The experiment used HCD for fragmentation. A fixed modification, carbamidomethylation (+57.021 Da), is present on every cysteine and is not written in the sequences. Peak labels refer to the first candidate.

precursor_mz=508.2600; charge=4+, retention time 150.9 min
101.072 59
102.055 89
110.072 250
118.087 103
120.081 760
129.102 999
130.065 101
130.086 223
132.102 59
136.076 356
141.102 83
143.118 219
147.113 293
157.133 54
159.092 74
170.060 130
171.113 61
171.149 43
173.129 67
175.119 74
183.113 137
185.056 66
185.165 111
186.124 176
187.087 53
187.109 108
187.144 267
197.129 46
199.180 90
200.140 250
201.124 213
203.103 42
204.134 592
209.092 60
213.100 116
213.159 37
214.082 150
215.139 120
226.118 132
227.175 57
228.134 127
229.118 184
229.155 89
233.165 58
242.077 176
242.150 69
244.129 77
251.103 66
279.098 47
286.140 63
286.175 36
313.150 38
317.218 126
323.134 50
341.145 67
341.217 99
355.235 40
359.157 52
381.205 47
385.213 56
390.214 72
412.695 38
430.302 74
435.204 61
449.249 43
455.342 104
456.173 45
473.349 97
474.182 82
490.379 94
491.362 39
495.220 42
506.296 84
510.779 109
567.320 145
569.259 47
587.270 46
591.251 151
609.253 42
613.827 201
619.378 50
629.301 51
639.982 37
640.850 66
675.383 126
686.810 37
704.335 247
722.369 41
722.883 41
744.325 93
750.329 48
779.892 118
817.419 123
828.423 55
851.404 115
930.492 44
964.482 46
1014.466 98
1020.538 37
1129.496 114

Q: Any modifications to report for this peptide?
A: Negative.

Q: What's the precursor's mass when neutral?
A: Computed: 2029.011 Da. Method: (m/z − 1.00728) × 4.

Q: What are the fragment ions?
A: y1 (147.113), y2 (204.134), y3 (317.218), y4 (430.302), y9 (1020.538), y9^2 (510.779), y10^2 (567.320), y11^2 (640.850), y13^2 (779.892), b2 (229.118), b5 (587.270), b6 (750.329), y1-18 (129.102), y1-17 (130.086), y2-18 (186.124), y2-17 (187.109), b5-18 (569.259), a2 (201.124), internal GDI (286.140), internal DDK (359.157), internal DDKD (474.182), imm. F (120.081), imm. Y (136.076)

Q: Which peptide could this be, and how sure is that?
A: LDDKDYFLFRDGDILGK
Confidence: secure, 99%

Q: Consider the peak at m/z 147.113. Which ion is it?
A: The ion y1 accounts for m/z 147.113: the last residue (K), charge 1+.

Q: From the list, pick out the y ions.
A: y1, y2, y3, y4, y9, y10, y11 and y13.